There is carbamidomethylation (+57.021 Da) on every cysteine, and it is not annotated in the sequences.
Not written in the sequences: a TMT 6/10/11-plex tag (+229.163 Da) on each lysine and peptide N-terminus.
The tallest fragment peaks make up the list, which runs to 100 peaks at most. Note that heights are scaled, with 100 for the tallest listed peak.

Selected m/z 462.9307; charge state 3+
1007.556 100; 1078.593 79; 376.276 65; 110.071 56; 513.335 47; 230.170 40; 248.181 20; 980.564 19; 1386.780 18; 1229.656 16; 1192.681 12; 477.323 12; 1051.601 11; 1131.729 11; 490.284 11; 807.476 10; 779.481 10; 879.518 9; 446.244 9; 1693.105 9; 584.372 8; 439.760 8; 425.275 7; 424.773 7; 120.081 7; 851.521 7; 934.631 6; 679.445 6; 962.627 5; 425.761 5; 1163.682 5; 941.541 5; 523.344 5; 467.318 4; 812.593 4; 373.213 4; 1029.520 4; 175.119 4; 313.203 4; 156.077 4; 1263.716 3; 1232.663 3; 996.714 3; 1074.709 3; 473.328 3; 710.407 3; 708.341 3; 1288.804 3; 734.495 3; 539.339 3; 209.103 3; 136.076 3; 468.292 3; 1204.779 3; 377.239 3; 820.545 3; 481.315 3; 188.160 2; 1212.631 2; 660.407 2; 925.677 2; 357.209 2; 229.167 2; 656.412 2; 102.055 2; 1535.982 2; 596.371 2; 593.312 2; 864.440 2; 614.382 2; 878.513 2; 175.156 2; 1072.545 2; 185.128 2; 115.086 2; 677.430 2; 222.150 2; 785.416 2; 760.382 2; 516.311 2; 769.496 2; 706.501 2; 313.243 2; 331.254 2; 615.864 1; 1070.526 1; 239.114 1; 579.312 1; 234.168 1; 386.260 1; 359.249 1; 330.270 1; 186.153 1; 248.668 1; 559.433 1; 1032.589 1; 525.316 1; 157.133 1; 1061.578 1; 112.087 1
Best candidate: TDFDRFK
P(correct): 0.65
Other candidates: none
Measured neutral mass: 1385.770 Da
Peak annotations:
y1 +K: 376.276
y2 +F: 523.344
y3 +R: 679.445
y5 +FD: 941.541
b2 +TD: 446.244
b3 +F: 593.312
b4 +D: 708.341
b5 +R: 864.440
y1-17: 359.249
p: 1386.780
imm(R-17): 112.087
imm(F): 120.081
whole tag: 230.170

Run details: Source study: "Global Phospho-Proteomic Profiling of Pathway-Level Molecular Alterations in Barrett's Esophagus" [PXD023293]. Organism: Homo sapiens. The sample: material: esophageal biopsy; multiplexed: Barrett's esophagus, paired adjacent normal and non-Barrett's control biopsies. The digesting enzyme was trypsin. Instrument: Q Exactive HF-X. These are deconvoluted peaks, so an ion of higher charge, the precursor included, can appear at its 1+ m/z.